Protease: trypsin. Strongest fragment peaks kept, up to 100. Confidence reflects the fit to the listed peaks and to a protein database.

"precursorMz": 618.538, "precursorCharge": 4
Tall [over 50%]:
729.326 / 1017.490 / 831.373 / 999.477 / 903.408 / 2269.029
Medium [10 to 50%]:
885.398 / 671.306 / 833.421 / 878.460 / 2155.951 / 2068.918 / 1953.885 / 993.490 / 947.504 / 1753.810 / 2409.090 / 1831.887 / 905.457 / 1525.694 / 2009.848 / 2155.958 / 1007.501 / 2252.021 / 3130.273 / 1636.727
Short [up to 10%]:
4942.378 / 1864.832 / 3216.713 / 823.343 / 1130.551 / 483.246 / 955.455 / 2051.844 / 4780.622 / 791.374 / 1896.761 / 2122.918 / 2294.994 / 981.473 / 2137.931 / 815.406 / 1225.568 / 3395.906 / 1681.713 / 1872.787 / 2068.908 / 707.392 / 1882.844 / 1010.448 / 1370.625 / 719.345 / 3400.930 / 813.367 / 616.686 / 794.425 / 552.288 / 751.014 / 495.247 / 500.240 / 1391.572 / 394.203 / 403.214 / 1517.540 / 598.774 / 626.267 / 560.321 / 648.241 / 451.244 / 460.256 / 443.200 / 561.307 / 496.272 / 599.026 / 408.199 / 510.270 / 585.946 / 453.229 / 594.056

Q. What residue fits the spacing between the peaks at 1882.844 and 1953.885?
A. That is a gap of 71.041, so it matches alanine (A) (residue mass 71.037).

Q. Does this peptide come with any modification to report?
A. None.

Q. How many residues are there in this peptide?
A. 21 residues long.

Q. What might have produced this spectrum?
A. TTLSDAEVEHEEHDGNFYHIK
Confidence: very high
Other contenders: nothing close

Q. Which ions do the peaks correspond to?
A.
y4: 560.321
y5: 707.392
y7: 878.460
y8: 993.490
y9: 1130.551
y12: 1525.694
y14: 1753.810
y15: 1882.844
y16: 1953.885
y17: 2068.908
y18: 2155.951
y19: 2269.029
b12++: 671.306
y11-H2O: 1370.625
y13-H2O: 1636.727
y15-H2O: 1864.832
y18-H2O: 2137.931
y19-NH3: 2252.021
b5-H2O: 500.240

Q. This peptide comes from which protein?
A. Valine--tRNA ligase (valS, Q180A1), residues 186 to 206.